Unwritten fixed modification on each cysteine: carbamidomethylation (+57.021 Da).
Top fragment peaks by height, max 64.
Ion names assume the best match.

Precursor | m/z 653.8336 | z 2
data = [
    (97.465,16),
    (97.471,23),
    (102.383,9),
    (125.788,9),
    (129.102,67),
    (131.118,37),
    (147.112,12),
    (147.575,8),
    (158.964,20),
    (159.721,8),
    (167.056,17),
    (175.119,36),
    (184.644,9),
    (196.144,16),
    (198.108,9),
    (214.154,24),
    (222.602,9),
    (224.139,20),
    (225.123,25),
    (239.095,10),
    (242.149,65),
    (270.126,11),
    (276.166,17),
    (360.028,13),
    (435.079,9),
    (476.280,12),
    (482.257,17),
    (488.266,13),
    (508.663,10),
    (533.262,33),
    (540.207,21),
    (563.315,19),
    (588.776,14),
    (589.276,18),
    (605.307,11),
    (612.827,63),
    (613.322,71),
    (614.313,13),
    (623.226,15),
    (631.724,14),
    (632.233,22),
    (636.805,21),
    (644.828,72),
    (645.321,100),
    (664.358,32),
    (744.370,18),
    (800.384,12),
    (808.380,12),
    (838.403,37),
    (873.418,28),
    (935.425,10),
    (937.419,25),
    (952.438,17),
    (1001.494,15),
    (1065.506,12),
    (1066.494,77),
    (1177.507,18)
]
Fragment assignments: 175.119 (y1), 808.380 (y6), 937.419 (y7), 1065.506 (y8), 533.262 (y8 2+), 242.149 (b2), 1001.494 (b8), 488.266 (y4-CH4SO), 744.370 (y6-CH4SO), 873.418 (y7-CH4SO), 224.139 (b2-H2O), 225.123 (b2-NH3), 482.257 (b4-NH3), 214.154 (a2), 644.828 (parent-H2O 2+), 645.321 (parent-NH3 2+)
Top hit: QLKEQQM[Oxidation]VMR
Confidence: fairly high
Alternative assignments: [Acetyl]-QAQM[Oxidation]KVEKMR - very low
More than one sequence is compatible with the scan.
Elemental formula: C53H95N17O17S2
Calculated mass: 1305.6533 Da
Mass error: -0.5 ppm
Matched intensity: 38%
Backbone bonds with an ion: 5 of 9
Neutral mass: 1305.653 Da

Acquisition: In terms of species, the sample is from Homo sapiens. Spectra from Q Exactive.